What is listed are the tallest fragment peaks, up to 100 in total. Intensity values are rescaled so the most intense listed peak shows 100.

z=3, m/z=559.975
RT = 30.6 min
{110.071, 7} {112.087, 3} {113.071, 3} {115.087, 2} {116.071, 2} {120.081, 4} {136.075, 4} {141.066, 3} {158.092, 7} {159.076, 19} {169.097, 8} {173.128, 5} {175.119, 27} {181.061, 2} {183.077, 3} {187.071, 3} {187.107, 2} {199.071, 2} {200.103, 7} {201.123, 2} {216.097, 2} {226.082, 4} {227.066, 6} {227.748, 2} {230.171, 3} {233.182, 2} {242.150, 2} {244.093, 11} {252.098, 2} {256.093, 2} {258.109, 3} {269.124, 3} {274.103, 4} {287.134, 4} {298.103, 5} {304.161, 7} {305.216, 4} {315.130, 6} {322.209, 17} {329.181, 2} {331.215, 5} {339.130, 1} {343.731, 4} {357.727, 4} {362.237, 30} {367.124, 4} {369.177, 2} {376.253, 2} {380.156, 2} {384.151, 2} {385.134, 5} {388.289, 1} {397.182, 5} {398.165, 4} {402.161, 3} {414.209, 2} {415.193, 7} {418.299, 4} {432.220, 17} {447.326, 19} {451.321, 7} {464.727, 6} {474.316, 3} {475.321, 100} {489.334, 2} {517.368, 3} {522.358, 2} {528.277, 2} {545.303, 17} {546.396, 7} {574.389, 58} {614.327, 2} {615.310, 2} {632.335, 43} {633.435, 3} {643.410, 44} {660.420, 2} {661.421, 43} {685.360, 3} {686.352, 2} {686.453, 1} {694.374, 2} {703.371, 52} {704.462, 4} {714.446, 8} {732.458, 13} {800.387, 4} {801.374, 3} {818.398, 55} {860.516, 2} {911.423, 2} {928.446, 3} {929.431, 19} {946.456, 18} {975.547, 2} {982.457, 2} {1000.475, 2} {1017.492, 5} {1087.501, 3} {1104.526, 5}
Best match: [TMTpro]-GIVSAQDASLQER (prob. 0.99)
PTMs: a TMTpro tag on the N-terminus | Theoretical neutral mass: 1676.9018 Da | Explained intensity: 84% | Cleavages seen: 12 of 12 | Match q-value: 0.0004 | Protein match: Centriolar coiled-coil protein of 110 kDa (CCP110, O43303) | Location: 846-858 | Measured neutral mass: 1676.903 Da
Ion assignments:
112.087: imm(R-NH3)
141.066: internal-SA-H2O
158.092: y1-NH3+
159.076: internal-SA
169.097: internal-VS-H2O
173.128: internal-SL-CO
175.119: y1+
187.071: internal-DA
187.107: internal-VS
200.103: internal-AQ
201.123: internal-SL
216.097: internal-QD-CO
242.150: internal-LQ
244.093: internal-QD
256.093: internal-DAS-H2O
258.109: internal-QE
274.103: internal-DAS
287.134: y2-NH3+
304.161: y2+
305.216: tag ion
315.130: internal-AQD
329.181: internal-SLQ
362.237: b1+
402.161: internal-SAQD
414.209: y3-H2O+
415.193: y3-NH3+
432.220: y3+
447.326: a2+
464.727: y8-H2O++
475.321: b2+
528.277: y4-NH3+
545.303: y4+
546.396: a3+
574.389: b3+
614.327: y5-H2O+
615.310: y5-NH3+
632.335: y5+
643.410: b4-H2O+
661.421: b4+
685.360: y6-H2O+
686.352: y6-NH3+
703.371: y6+
704.462: a5+
714.446: b5-H2O+
732.458: b5+
800.387: y7-H2O+
801.374: y7-NH3+
818.398: y7+
860.516: b6+
928.446: y8-H2O+
929.431: y8-NH3+
946.456: y8+
975.547: b7+
1000.475: y9-NH3+
1017.492: y9+
1087.501: y10-NH3+
1104.526: y10+

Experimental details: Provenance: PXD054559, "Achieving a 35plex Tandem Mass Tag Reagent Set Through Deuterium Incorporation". The sample was taken from Homo sapiens. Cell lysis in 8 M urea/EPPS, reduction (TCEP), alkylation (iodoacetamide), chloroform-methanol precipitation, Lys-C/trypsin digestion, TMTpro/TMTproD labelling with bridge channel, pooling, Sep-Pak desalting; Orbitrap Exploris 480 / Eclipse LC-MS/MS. Sample details: material: cells. The digesting enzyme was trypsin. The technique used to fragment the peptides was HCD.